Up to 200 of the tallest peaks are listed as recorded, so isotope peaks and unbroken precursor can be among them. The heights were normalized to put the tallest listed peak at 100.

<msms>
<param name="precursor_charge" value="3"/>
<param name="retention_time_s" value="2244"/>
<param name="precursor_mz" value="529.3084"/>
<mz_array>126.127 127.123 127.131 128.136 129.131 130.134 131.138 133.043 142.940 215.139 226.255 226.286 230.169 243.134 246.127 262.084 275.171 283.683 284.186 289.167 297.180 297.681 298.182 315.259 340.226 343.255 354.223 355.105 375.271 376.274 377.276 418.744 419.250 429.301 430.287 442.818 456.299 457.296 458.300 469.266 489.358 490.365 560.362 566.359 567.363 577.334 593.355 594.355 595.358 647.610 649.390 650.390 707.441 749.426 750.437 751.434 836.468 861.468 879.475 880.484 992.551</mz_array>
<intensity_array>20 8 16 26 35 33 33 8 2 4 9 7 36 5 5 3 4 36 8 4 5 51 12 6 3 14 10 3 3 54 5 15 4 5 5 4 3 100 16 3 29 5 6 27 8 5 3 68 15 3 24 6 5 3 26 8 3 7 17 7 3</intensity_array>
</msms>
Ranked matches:
1. (+229.16)-INHLETC(+57.02)LK(+229.16) [99%]
Chemical formula: C64[13C]8H122N16[15N]2O19S
Precursor error: -1.9 ppm
Bonds covered: 8 of 8
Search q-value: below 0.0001
From protein: Centromere protein F (CENPF, P49454)
Residues: 644-652
Fragment matches: 457.30 b(2), 594.36 b(3), 376.27 y(1), 297.68 b(3)²⁺, 230.17 cleaved tag, 129.13 reporter ion, 130.13 reporter ion, 131.14 reporter ion, 489.36 y(2), 566.36 a(3), 128.14 reporter ion, 750.44 y(4), 649.39 y(3), 126.13 reporter ion, 879.48 y(5), 458.30 b(2) isotope, 127.13 reporter ion, 595.36 b(3) isotope, 418.74 b(5)²⁺, 343.26 b(1), 298.18 b(3)²⁺ isotope, 354.22 b(4)²⁺, 133.04 C(cam) immonium, 751.43 y(4) isotope, 567.36 a(3) isotope, 127.12 reporter ion, 880.48 y(5) isotope, 861.47 y(5)-H2O, 315.26 a(1), 650.39 y(3) isotope, 377.28 y(1) isotope, 707.44 b(4), 577.33 b(3)-NH3, 490.37 y(2) isotope, 243.13 int. LE, 429.30 a(2), 289.17 b(3)-NH3²⁺, 215.14 int. LE-CO, 469.27 b(6)²⁺, 262.08 int. TC(+57.02)

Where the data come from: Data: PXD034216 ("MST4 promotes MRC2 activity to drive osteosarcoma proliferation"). Sample from Homo sapiens. Sample conditions: strain: SaOS-2; material: osteosarcoma cells; tmt mix: MST4 overexpression and empty vector control, three replicates each. Proteins were cut into peptides with trypsin. Which instrument and fragmentation? Orbitrap Fusion and HCD.